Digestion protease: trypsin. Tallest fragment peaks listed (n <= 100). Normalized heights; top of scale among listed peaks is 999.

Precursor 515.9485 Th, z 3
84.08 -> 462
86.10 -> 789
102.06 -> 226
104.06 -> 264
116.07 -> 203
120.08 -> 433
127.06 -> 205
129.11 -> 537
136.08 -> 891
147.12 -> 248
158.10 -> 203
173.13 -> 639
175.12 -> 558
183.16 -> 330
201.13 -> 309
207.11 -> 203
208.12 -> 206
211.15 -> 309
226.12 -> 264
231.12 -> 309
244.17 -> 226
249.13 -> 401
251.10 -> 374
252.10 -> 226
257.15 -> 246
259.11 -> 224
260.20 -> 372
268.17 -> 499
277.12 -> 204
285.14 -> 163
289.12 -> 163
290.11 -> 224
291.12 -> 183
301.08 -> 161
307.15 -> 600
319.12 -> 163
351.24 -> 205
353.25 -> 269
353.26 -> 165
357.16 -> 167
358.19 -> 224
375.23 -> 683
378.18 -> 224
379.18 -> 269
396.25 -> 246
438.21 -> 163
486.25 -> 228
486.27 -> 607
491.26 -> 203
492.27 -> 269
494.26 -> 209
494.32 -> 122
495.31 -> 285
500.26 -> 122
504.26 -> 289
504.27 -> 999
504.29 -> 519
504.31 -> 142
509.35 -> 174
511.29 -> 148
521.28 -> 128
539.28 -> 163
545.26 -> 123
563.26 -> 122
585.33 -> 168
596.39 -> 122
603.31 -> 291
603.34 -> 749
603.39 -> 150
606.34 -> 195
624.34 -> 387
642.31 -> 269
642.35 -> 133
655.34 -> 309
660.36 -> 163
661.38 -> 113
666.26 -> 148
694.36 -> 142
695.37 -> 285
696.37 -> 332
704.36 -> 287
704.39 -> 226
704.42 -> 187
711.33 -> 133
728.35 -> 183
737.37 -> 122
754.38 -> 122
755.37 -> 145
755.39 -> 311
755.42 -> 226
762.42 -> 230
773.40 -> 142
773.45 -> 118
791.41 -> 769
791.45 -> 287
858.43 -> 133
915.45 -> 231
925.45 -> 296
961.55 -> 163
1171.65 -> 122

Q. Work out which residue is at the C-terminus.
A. Arginine, symbol R.

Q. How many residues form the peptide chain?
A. Length: 14 residues.

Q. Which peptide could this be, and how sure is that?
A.
* MDKPLGISTVETVR	99%

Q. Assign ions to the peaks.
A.
- y1, 175.12
- y2-NH3, 257.15
- b3-H2O, 357.16
- y3, 375.23
- int. KPLG, 396.25
- y4-H2O, 486.27
- y4, 504.27
- b5, 585.33
- y5, 603.34
- b6-H2O, 624.34
- b6, 642.31
- y6, 704.39
- b7, 755.42
- y7-H2O, 773.40
- y7, 791.41
- b9-H2O, 925.45
- y9, 961.55
- b11, 1171.65

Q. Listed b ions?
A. b5, b6, b7 and b11.